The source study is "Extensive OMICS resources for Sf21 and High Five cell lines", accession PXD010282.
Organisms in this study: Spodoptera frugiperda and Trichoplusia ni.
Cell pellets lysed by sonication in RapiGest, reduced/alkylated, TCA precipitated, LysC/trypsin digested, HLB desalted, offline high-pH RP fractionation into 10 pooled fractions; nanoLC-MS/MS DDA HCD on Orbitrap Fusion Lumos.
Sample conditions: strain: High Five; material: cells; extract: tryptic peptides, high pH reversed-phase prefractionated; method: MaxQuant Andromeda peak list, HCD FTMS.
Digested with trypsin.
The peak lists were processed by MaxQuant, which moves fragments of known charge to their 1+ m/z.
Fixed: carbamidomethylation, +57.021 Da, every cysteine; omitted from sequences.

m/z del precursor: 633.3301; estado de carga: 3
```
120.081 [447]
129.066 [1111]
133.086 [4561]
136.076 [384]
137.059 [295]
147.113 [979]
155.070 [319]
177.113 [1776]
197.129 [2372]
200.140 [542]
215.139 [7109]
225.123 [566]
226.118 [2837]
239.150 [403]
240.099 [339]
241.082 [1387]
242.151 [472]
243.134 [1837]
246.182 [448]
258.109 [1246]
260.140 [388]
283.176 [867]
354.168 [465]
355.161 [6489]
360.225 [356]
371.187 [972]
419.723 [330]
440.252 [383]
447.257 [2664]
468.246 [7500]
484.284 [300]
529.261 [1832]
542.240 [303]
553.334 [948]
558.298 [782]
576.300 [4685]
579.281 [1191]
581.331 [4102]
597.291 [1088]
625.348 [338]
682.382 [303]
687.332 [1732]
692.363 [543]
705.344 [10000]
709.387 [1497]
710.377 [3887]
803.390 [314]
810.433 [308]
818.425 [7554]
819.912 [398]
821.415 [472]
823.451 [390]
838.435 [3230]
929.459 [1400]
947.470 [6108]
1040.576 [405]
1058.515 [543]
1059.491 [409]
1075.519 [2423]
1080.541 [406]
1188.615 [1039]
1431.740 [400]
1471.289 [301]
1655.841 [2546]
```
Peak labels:
y1: 147.113
y2: 246.182
y3: 360.225
y4: 447.257
y5: 576.300
y6: 705.344
y7: 818.425
y8: 947.470
y9: 1075.519
y10: 1188.615
y14: 1655.841
b2: 243.134
b4: 468.246
b5: 597.291
b6: 710.377
b7: 823.451
y6-H2O: 687.332
y8-H2O: 929.459
y9-H2O++: 529.261
y14-NH3++: 819.912
b2-H2O: 225.123
b5-H2O: 579.281
b6-H2O: 692.363
a2: 215.139
a4: 440.252
a6: 682.382
int. PQ: 226.118
int. QE-H2O: 240.099
int. LQ: 242.151
int. QE: 258.109
int. PQE: 355.161
int. PQELL: 581.331
int. PQELLQ: 709.387
Suggested sequence: EIPQELLQELEESNVK, probability 99%
Formula: C82H136N20O31 | Monoisotopic mass: 1896.9680 Da | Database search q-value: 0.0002